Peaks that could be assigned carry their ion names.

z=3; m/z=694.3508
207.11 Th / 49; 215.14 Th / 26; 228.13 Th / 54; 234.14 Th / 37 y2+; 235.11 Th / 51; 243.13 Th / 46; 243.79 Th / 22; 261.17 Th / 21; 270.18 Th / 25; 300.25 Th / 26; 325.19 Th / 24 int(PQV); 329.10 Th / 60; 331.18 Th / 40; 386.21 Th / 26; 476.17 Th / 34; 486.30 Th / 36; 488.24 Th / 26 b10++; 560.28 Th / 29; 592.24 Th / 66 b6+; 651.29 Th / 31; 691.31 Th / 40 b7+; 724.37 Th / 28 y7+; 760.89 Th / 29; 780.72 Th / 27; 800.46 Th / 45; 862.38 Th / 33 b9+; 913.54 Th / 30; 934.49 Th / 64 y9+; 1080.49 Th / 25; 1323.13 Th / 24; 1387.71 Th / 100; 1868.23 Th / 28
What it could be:
1. HGGDPQVGNLATPINASAFSK (good)
Mods: none; Molecular formula: C90H141N27O30; Calculated mass: 2080.0338 Da; Backbone bonds with an ion: 7 of 20; Observed mass: 2080.031 Da; Cleavage: one end was not made by the enzyme

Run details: Species in the dataset: Synechococcus sp. and Picosynechococcus sp. PCC 7002. Sample conditions: strain: PCC 7002; material: cells; medium: A+ medium, 37 °C, continuous light; treatment: biotin-phenol 2.5 mM 30 min then H2O2 10 mM 1 min (APEX2 labelling); extract: streptavidin enrichment of biotinylated proteins, on-bead trypsin digest. Peptides were generated by digestion with trypsin. MS/MS acquired on Q Exactive HF-X. The peak lists were processed by MaxQuant, which moves fragments of known charge to their 1+ m/z.